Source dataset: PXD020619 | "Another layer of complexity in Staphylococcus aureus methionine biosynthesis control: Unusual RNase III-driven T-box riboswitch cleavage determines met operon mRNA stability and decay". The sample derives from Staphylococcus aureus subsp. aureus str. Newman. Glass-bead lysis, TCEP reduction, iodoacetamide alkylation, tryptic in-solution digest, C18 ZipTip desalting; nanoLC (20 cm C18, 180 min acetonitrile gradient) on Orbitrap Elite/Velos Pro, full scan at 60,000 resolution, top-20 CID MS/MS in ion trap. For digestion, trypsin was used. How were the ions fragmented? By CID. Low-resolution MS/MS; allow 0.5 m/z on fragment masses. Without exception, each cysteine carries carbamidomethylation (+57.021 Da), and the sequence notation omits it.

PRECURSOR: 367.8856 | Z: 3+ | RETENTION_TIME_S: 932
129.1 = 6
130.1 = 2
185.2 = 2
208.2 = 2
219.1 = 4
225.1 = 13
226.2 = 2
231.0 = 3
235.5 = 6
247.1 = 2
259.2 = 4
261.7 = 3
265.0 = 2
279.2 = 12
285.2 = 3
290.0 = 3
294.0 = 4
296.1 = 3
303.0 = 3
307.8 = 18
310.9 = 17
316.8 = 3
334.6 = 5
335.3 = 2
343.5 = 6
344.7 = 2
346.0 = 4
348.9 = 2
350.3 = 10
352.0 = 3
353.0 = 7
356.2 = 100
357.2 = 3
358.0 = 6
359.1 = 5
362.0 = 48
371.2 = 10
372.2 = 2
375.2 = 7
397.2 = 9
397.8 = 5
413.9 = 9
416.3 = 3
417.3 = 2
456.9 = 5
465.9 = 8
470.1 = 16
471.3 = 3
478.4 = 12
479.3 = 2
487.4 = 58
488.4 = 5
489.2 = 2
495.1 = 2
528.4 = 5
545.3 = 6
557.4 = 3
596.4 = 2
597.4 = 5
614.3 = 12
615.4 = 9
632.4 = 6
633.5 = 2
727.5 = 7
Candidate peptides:
1. KFVLGSVSHK, probability 99%
Modified residues: none; Molecular formula: C51H84N14O13; Monoisotopic mass: 1100.6342 Da; Error: +0.7 ppm; Cleavages seen: 7 of 9; Taxon: Staphylococcus aureus
Peak assignments: 259.2: b2-NH3; 279.2: y5++; 307.8: y6++ or b6-H2O++; 316.8: b6++; 362.0: p-H2O+++; 371.2: y3; 372.2: y3 isotope; 375.2: b3; 413.9: y8++; 478.4: b9++ or y9-H2O++; 487.4: y9++; 545.3: b5; 557.4: y5; 614.3: y6; 632.4: b6; 633.5: b6 isotope; 727.5: y7